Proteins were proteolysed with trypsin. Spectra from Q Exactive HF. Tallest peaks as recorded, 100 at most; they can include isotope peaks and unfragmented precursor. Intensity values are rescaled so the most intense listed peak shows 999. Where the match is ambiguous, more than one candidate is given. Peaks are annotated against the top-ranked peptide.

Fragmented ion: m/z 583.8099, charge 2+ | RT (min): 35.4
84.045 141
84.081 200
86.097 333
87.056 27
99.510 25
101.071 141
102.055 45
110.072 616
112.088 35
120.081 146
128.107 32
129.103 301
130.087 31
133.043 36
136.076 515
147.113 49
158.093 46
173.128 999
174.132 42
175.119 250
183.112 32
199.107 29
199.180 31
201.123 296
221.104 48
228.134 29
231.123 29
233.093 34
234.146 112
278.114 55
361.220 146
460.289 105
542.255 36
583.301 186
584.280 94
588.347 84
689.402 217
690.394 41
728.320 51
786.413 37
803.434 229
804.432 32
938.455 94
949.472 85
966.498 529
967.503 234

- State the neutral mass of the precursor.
  In daltons, 1165.605, from (m/z − 1.00728) × 2.

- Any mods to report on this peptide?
  None to report.

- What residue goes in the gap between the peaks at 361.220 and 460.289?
  Difference 99.069, in line with valine (V) (residue mass 99.068).

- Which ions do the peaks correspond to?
  y_1 (175.119), y_3 (361.220), y_4 (460.289), y_5 (588.347), y_6 (689.402), y_7 (803.434), y_8 (966.498), b_2 (201.123), y_1-NH3 (158.093), y_7-NH3 (786.413), y_8-NH3 (949.472), b_2-H2O (183.112), a_2 (173.128), internal QV (228.134), internal YN (278.114), imm. Q-NH3 (84.045), imm. N (87.056), imm. Q (101.071), imm. R-NH3 (112.088), imm. Y (136.076), a_2 13C (174.132), y_7 13C (804.432), y_8 13C (967.503)

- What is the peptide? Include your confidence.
  TVYNTQVSVR
Estimated probability: 99%

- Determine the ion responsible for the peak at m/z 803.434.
  That peak, m/z 803.434, is y_7: the last 7 residues (NTQVSVR), charge 1+.

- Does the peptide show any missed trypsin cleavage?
  No missed sites.

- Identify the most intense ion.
  That peak, m/z 173.128, is a_2: the first 2 residues (TV), charge 1+, minus CO.

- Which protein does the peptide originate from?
  Uncharacterized protein (DPMN_057008, A0A9D4HTS2), residues 22 to 31.